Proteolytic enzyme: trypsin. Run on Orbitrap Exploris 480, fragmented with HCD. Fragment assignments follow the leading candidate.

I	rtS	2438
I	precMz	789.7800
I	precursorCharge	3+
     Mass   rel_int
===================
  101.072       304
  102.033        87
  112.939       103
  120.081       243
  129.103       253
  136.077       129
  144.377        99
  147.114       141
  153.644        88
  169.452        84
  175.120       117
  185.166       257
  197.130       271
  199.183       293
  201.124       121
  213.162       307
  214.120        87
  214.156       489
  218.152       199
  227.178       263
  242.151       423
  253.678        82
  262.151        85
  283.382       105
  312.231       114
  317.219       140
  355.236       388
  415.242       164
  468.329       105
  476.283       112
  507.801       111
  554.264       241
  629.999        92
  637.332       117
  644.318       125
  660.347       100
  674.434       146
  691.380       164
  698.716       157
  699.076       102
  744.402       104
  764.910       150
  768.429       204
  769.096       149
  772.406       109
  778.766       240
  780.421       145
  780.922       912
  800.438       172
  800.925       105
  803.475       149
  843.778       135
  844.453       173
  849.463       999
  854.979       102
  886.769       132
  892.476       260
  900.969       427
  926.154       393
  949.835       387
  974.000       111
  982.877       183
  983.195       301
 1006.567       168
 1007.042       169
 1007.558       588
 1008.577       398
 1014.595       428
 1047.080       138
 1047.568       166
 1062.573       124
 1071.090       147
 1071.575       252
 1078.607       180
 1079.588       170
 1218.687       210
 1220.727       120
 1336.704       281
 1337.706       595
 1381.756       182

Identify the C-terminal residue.
R, that is, arginine.

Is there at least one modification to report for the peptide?
No, nothing to report.

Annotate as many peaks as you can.
  101.072 immonium Q
  120.081 immonium F
  136.077 immonium Y
  175.120 y1+
  199.183 a2+
  227.178 b2+
  262.151 y2+
  355.236 b3+
  476.283 y4+
  507.801 y9++
  691.380 y12++
  764.910 y13++
  800.438 y14++
  900.969 y16++
  1007.042 y18++
  1014.595 y9+
  1062.573 y19-NH3++
  1071.090 y19++
  1218.687 y11+
  1336.704 b12-NH3+
  1381.756 y12+

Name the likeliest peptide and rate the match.
LLQLVNSAFYGFPVKVDTLSR, confident

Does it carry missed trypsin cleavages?
Cleavage did not occur after K15; the total is 1.